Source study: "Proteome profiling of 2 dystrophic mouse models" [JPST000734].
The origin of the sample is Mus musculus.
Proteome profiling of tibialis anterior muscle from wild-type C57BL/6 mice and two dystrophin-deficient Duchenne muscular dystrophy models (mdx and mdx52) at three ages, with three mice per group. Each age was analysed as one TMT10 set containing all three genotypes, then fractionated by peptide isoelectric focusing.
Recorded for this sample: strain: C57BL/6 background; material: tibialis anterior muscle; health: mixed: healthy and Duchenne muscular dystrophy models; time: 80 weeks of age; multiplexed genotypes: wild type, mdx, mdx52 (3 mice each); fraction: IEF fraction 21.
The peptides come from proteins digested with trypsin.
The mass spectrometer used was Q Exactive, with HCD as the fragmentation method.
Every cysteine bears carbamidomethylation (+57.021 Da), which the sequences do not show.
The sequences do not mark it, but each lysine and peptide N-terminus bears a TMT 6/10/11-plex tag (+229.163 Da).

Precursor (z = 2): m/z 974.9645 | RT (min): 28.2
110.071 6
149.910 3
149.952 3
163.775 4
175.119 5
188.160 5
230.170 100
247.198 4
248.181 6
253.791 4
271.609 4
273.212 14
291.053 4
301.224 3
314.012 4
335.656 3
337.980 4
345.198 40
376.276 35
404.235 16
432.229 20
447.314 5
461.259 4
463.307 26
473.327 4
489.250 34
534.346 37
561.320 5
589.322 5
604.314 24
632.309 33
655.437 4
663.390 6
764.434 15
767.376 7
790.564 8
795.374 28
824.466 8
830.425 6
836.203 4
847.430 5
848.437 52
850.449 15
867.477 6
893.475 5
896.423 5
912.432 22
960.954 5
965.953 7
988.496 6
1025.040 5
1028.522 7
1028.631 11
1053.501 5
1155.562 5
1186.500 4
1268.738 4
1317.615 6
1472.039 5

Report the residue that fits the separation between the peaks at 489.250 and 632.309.
The spacing of 143.059 matches glutamate (E) with methylation, whose residue mass is 143.058.

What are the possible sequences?
DSGE(me)YTCETEASK (90%)

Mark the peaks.
y1+ = 376.276, y2+ = 463.307, y3+ = 534.346, y4+ = 663.390, y5+ = 764.434, y6+ = 893.475, y7+ = 1053.501, y9+ = 1317.615, b1+ = 345.198, b2+ = 432.229, b3+ = 489.250, b4+ = 632.309, b5+ = 795.374, b6+ = 896.423, a2+ = 404.235, a3+ = 461.259, a4+ = 604.314, a5+ = 767.376, prec-H2O++ = 965.953, whole tag = 230.170

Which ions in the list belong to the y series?
y1, y2, y3, y4, y5, y6, y7 and y9.

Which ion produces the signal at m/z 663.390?
m/z 663.390 represents y4+, namely the last 4 residues (EASK), charge 1+.

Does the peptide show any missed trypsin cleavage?
No missed sites.

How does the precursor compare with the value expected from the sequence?
Error +0.4 ppm vs. calculated m/z 974.9641.